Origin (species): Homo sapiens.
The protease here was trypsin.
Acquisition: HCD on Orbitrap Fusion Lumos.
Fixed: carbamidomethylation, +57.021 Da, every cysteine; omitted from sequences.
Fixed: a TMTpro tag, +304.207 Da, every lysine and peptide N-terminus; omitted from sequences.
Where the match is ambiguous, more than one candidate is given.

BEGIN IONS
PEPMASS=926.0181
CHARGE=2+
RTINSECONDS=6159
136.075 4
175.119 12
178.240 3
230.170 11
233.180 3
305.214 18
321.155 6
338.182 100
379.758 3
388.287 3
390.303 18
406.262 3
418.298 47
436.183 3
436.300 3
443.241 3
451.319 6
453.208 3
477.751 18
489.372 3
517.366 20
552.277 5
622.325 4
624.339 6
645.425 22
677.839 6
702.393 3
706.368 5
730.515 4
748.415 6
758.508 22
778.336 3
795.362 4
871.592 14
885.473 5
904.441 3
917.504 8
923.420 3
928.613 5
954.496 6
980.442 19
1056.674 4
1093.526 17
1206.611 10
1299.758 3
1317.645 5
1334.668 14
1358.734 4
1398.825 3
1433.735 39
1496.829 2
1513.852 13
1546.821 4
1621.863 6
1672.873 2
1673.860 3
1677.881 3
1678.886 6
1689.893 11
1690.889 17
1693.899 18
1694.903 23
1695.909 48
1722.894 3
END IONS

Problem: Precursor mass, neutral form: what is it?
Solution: Take the m/z, subtract 1.00728, multiply what remains by 2, and you get 1850.022 Da.

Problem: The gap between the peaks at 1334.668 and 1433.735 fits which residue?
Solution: The peaks are 99.067 apart, matching valine (V) with residue mass 99.068.

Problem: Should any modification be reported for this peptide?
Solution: None to report.

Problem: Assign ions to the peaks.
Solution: 175.119: y1 +R | 338.182: y2 +Y | 453.208: y3 +D | 552.277: y4 +V | 795.362: y6 +NE | 923.420: y7 +Q | 980.442: y8 +G | 1093.526: y9 +L | 1206.611: y10 +L | 1334.668: y11 +Q | 1433.735: y12 +V | 418.298: b1 +I | 517.366: b2 +V | 645.425: b3 +Q | 758.508: b4 +L | 871.592: b5 +L | 928.613: b6 +G | 1056.674: b7 +Q | 1299.758: b9 +NE | 1398.825: b10 +V | 1513.852: b11 +D | 321.155: y2-NH3 | 436.183: y3-NH3 | 778.336: y6-NH3 | 1317.645: y11-NH3 | 1496.829: b11-NH3 | 390.303: a1 | 489.372: a2 | 730.515: a4 | 917.504: p-NH3 2+ | 136.075: immonium Y | 305.214: cleaved tag

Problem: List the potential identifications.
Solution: IVQLLGQNEVDYR, probability 0.99